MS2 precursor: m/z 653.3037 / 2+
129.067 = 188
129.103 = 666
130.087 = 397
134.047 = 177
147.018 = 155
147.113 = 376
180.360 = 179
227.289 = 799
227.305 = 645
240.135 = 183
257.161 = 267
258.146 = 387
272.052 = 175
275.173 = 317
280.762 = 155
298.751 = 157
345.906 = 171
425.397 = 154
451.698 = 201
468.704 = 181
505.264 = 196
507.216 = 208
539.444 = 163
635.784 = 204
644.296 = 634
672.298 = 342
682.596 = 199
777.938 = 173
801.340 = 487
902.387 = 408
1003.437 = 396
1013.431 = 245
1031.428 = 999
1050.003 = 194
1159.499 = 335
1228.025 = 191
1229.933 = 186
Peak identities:
y1 +K	147.113
y2 +Q	275.173
y4 +TE	505.264
b5	672.298
b6 +E	801.340
b7 +T	902.387
b7^2	451.698
b8 +E	1031.428
b9 +Q	1159.499
y1-18	129.103
y1-17	130.087
y2-18	257.161
y2-17	258.146
b8-18	1013.431
b8-18^2	507.216
a8	1003.437
parent-18^2	644.296
Putative IDs:
#1 EREQEETEQK (prob. 0.90)
Elemental formula: C51H84N16O24 | Mass error: +6.4 ppm | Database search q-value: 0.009 | Measured neutral mass: 1304.593 Da | Residues whose order the peaks leave open: E1-E5

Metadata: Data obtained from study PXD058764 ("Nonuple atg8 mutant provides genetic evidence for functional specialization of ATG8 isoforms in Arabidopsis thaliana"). The sample under study is from Arabidopsis thaliana. Sample conditions: strain: Col-0; material: seedlings, 7-day-old; extract: streptavidin pull-down of biotinylated proteins, on-bead trypsin digest. Digestion of the proteins employed trypsin. Measured on Orbitrap Exploris 480 (HCD).